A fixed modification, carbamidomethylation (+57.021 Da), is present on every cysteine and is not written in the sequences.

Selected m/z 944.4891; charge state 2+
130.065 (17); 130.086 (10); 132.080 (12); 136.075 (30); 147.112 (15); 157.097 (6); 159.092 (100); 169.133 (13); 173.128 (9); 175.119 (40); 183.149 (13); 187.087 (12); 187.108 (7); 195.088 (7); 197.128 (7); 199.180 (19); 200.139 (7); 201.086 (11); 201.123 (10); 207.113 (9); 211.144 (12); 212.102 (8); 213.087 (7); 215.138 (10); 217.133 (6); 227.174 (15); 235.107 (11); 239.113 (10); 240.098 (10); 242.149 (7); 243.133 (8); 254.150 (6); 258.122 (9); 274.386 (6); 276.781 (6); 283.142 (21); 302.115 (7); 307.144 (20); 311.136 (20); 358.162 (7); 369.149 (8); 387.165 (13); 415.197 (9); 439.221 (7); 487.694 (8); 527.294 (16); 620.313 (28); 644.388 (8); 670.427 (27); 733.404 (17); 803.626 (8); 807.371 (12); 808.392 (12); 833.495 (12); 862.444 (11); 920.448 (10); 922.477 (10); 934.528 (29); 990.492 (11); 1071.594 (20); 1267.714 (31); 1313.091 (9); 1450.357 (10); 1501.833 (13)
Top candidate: EAWFSPVHTYPLLATR [99%]
Monoisotopic mass: 1886.9679 Da
Error: -2.3 ppm
Explained intensity: 39%
Backbone bonds with an ion: 8 of 15
Species: Homo sapiens
Precursor neutral mass: 1886.964 Da
Residues the ladder does not order: E1-A2, F4-S5, P6-V7, P11-T15
Identified fragments:
175.119 y(1)
670.427 y(6)
833.495 y(7)
934.528 y(8)
1071.594 y(9)
1267.714 y(11)
1501.833 y(13)
201.086 b(2)
387.165 b(3)
527.294 y(9)-H2O^2+
369.149 b(3)-H2O
136.075 imm(Y)
159.092 imm(W)

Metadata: Species of origin: Homo sapiens. Conditions of this sample: strain: MO3.13 oligodendroglial cell line; material: cells; treatment: untreated control; medium: DMEM high glucose with 10% FBS. The digestion used trypsin. Fragment spectra were generated by HCD and measured on Q Exactive.